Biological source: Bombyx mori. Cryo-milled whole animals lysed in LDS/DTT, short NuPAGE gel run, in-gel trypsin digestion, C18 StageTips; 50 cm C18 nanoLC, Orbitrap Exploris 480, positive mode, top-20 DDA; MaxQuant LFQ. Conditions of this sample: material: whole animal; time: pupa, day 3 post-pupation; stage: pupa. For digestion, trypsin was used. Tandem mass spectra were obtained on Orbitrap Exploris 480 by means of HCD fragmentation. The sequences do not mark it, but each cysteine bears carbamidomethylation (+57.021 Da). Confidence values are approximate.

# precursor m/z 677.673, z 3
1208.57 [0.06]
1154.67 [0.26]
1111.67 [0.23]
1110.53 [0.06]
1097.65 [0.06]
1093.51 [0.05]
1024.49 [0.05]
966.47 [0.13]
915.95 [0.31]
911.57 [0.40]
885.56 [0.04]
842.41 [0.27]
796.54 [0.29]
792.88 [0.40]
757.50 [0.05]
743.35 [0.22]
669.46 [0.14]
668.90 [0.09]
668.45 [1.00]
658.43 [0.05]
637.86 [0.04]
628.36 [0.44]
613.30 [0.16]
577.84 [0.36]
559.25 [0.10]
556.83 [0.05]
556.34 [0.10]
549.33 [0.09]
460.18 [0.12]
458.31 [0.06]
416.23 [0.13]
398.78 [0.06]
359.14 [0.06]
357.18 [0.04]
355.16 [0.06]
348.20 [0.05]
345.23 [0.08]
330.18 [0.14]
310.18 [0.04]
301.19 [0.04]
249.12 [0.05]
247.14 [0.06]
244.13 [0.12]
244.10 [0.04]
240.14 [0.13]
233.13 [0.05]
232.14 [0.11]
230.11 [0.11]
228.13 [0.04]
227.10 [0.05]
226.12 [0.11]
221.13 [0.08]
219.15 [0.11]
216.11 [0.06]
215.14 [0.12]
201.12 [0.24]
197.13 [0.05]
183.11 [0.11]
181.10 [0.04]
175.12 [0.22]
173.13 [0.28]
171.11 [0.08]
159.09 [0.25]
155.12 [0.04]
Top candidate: VTFVVMEPYREEYVNR, 90%
Modifications: none
Formula: C92H139N23O27S
Monoisotopic mass: 2029.9931 Da
Share of listed intensity explained: 30%
Backbone bonds with an ion: 7 of 15
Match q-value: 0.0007
Fragment ions:
173.13  a2
175.12  y1
183.11  b2-H2O
201.12  b2
330.18  b3-H2O
348.20  b3
613.30  y9++
743.35  y11++
792.88  y12++
842.41  y13++
915.95  y14++
966.47  y15++
1110.53  y8-H2O
1208.57  y9-NH3